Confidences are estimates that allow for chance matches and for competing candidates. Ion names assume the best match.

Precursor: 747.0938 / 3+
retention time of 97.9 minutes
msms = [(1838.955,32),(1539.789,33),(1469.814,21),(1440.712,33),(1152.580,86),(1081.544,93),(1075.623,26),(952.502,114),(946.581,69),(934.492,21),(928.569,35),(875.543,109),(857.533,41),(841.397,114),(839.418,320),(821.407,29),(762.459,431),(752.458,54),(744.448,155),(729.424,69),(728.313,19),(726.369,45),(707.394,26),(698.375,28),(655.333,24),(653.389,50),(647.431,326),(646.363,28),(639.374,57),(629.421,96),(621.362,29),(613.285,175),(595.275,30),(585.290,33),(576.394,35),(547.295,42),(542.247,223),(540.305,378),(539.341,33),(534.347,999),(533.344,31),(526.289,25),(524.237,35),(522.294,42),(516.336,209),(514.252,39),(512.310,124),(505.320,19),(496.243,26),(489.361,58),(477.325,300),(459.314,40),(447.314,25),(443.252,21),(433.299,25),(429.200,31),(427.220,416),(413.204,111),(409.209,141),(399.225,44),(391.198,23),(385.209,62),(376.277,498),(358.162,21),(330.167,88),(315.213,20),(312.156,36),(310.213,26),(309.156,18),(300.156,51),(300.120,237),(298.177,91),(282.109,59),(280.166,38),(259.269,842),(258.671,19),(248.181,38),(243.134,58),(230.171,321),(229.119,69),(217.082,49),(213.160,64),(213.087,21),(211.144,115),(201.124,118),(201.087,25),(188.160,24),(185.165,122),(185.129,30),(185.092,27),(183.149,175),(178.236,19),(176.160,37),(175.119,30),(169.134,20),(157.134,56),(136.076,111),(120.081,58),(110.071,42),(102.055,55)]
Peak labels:
- y1 +K[TMT6plex], 376.277
- y2 +T, 477.325
- y3 +G, 534.347
- y4 +I, 647.431
- y5 +D, 762.459
- y6 +I, 875.543
- y7 +A, 946.581
- y8 +E, 1075.623
- b2 +IV, 213.160
- b3 +P, 310.213
- b6 +ISE, 639.374
- b7 +I, 752.458
- y2-H2O, 459.314
- y3-H2O, 516.336
- y3-H2O++, 258.671
- y4-H2O, 629.421
- y4-H2O++, 315.213
- y5-H2O, 744.448
- y6-H2O, 857.533
- y7-H2O, 928.569
- y12-H2O, 1469.814
- b6-H2O, 621.362
- a2, 185.165
- int. PIS-H2O, 280.166
- int. PSD-H2O, 282.109
- int. PIS, 298.177
- int. PSD, 300.120
- int. AID, 300.156
- int. ISE-H2O, 312.156
- int. ISE, 330.167
- int. DLE, 358.162
- int. IDIG, 399.225
- int. IPSD, 413.204
- int. PISE, 427.220
- int. DLEA, 429.200
- int. ISEI, 443.252
- int. PISEI, 540.305
- int. PSDLE, 542.247
- int. PSDLEA, 613.285
- imm E, 102.055
- whole tag, 230.171
Suggested sequence: IVPISEIPSDLEAIDIGTK[TMT6plex] (99%)
Monoisotopic mass: 2238.2562 Da; Share of listed intensity explained: 61%; Bond coverage: 12 of 18; Residues whose order the peaks leave open: I1-V2, I4-E6, P8-L11

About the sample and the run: The sample derives from Bacillus subtilis PY79. Cleaved with trypsin. Instrument = Orbitrap Fusion.